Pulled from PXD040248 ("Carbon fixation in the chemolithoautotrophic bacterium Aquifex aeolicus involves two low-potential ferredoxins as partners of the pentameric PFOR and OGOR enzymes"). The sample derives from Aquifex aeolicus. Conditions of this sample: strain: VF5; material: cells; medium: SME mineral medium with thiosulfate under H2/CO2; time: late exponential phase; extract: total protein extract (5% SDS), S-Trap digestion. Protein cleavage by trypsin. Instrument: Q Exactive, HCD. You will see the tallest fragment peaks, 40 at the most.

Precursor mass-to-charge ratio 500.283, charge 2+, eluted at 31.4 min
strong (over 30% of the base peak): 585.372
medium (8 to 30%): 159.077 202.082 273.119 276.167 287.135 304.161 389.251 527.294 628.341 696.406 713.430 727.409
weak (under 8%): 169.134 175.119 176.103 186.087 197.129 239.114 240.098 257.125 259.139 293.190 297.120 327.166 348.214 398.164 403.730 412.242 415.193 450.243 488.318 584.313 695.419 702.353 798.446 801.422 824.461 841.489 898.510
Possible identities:
* TGQQPVITR (prob. 99%)
Modifications: none
Formula: C42H74N14O14
Calculated mass: 998.5509 Da
Matched intensity: 64%
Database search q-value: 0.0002
Taxon: Aquifex aeolicus
Measured neutral mass: 998.551 Da
Order not fixed by the main ion series: none
Fragment ions: y1 (175.12), y2 (276.17), y3 (389.25), y4 (488.32), y5 (585.37), y5²⁺ (293.19), y6 (713.43), y7 (841.49), y8 (898.51), b2 (159.08), b3 (287.14), b4 (415.19), y6-H2O (695.42), y6-NH3 (696.41), y6-H2O²⁺ (348.21), y7-NH3 (824.46), y7-H2O²⁺ (412.24), b4-NH3 (398.16), a3 (259.14), PV-CO internal (169.13), GQ internal (186.09), PV internal (197.13), QQ internal (257.13)